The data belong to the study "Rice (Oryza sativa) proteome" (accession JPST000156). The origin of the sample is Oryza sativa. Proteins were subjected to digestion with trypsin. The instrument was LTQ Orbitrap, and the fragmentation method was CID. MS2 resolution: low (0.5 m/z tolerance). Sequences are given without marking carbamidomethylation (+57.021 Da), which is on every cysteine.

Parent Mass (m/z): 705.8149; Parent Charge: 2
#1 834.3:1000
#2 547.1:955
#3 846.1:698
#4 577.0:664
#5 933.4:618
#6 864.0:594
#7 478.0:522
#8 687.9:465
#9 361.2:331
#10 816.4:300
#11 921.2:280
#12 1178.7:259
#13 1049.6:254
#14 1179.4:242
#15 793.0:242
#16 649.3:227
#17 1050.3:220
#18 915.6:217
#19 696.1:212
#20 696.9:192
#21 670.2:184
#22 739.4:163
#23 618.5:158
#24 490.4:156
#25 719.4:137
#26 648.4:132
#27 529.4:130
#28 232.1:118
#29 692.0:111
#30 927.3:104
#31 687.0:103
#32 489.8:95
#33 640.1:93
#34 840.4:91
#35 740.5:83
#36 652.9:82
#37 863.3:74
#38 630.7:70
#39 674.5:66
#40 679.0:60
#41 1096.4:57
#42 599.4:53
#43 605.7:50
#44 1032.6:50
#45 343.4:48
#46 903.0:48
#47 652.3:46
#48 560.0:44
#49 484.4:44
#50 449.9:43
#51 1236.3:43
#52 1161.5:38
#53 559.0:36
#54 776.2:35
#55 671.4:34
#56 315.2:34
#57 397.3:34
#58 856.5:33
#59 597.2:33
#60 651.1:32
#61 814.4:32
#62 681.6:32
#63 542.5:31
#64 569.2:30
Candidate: (+42.01)-ASNYVDTAGEEGR
Chance of being right: 90%
Molecular formula: C57H87N17O25; Matched intensity: 57%; Bonds covered: 12 of 12; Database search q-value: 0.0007; Neutral mass: 1409.615 Da; Order taken from the database: none
Identified fragments: {"232.1": "y(2)", "315.2": "b(3)", "361.2": "y(3)", "478.0": "b(4)", "547.1": "y(5)", "559.0": "b(5)-H2O", "560.0": "b(5)-NH3", "577.0": "b(5)", "605.7": "y(11)(2+)", "649.3": "y(12)(2+)", "692.0": "b(6)", "719.4": "y(7)", "776.2": "b(7)-NH3", "793.0": "b(7)", "834.3": "y(8)", "864.0": "b(8)", "921.2": "b(9)", "933.4": "y(9)", "1050.3": "b(10)", "1096.4": "y(10)", "1161.5": "b(11)-H2O", "1179.4": "b(11)", "1236.3": "b(12)"}